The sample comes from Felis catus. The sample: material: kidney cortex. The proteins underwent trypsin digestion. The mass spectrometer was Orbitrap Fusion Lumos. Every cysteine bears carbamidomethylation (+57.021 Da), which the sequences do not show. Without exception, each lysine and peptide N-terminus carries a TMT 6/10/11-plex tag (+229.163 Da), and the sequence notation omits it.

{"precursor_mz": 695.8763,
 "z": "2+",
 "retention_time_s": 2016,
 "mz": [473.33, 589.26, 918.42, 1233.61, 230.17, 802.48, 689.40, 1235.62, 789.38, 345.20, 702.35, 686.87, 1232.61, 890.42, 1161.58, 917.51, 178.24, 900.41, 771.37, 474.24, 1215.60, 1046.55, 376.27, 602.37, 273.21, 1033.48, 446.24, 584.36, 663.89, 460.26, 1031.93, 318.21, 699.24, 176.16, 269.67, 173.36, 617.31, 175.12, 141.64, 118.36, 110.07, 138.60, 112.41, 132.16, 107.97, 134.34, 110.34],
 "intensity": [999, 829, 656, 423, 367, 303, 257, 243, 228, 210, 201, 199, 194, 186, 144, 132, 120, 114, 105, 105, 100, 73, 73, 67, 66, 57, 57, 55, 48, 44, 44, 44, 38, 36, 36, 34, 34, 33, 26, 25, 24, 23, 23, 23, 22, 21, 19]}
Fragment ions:
y1: 376.27
y2: 473.33
y3: 602.37
y4: 689.40
y5: 802.48
y6: 917.51
y7: 1046.55
b1: 345.20
b2: 474.24
b3: 589.26
b4: 702.35
b5: 789.38
b6: 918.42
y3-18: 584.36
b5-18: 771.37
b6-18: 900.41
a2: 446.24
a6: 890.42
parent-18^2: 686.87
whole tag: 230.17
Top candidate: DEDISEPK (99%)
Modified residues: only the fixed ones; Formula: C54[13C]8H101N11[15N]2O22; Calculated mass: 1389.7393 Da; Share of listed intensity explained: 73%; Bonds covered: 7 of 7; Protein: DSBA-like thioredoxin domain-containing protein (GSTK1, A0ABI7Y9V5); Location: 129-136; Taxon: Felis catus